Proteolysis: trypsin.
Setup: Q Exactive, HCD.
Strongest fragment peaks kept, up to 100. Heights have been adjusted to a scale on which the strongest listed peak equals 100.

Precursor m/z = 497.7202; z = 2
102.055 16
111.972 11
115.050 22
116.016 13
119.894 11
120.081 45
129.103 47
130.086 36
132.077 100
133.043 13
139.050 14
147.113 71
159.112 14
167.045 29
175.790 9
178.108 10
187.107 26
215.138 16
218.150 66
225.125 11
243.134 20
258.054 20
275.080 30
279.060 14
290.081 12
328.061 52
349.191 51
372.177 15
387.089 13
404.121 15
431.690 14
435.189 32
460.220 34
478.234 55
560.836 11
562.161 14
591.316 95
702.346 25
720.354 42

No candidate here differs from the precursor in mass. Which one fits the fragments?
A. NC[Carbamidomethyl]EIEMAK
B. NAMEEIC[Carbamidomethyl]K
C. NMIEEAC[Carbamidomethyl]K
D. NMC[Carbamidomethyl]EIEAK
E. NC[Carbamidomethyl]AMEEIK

Choose A, NC[Carbamidomethyl]EIEMAK. Matching the b and y ions to the spectrum gives 8 for A, 1 for B, 1 for C, 2 for D and 3 for E.

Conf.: almost certain
Peak assignments: [(591.32, "y5"), (147.11, "y1"), (218.15, "y2"), (478.23, "y4"), (349.19, "y3"), (129.10, "y1-18"), (720.35, "y6"), (130.09, "y1-17"), (460.22, "y4-18"), (275.08, "b2"), (702.35, "y6-18"), (258.05, "b2-17"), (243.13, "int. EI"), (102.06, "immonium E"), (215.14, "int. EI-28"), (404.12, "b3"), (372.18, "int. EIE"), (431.69, "y7-18^2"), (133.04, "immonium C(cam)"), (290.08, "int. C[Carbamidomethyl]E"), (225.13, "int. EI-18")]